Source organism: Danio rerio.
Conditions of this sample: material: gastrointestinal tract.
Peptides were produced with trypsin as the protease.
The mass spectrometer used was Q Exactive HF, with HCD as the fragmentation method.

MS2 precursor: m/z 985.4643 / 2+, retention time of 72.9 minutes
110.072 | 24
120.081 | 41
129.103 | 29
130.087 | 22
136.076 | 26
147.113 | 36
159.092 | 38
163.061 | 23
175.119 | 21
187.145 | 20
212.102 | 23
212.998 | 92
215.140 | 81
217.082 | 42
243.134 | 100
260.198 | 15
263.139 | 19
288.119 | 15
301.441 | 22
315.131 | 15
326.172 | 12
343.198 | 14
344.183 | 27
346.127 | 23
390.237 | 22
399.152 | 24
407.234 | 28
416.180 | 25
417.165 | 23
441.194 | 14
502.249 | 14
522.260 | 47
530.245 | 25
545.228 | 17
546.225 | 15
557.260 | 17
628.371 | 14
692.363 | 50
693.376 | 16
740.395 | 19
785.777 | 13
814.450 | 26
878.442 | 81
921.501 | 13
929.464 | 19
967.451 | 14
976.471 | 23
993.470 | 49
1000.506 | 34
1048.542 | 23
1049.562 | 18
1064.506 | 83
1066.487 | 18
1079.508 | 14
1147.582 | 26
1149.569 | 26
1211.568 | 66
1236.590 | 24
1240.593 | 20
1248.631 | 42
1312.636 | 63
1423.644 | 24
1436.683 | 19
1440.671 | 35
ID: IETDAQTFADWGIDM(+15.99)LK
Probability correct: 99%
Not ruled out: none close
PTMs: oxidation on M15 | Molecular formula: C87H132N20O30S | Matched intensity: 66% | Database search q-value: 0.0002 | Taxon: Danio rerio | Stretches of unproven order: I1-E2, D4-A5, G12-I13
Fragment matches: 120.081 [imm. F], 129.103 [y1-H2O], 130.087 [y1-NH3], 147.113 [y1], 159.092 [imm. W], 215.140 [a2], 217.082 [internal TD], 243.134 [b2], 260.198 [y2], 288.119 [internal TDA], 315.131 [internal DAQ], 326.172 [b3-H2O], 344.183 [b3], 346.127 [internal ETD], 407.234 [y3], 416.180 [internal TDAQ], 417.165 [internal ETDA], 441.194 [b4-H2O], 502.249 [a5], 522.260 [y4], 530.245 [b5], 692.363 [y6], 814.450 [y7-CH4SO], 878.442 [y7], 976.471 [parent-H2O²⁺], 993.470 [y8], 1000.506 [y9-CH4SO], 1064.506 [y9], 1147.582 [y10-CH4SO], 1211.568 [y10], 1248.631 [y11-CH4SO], 1312.636 [y11], 1423.644 [y12-NH3], 1440.671 [y12]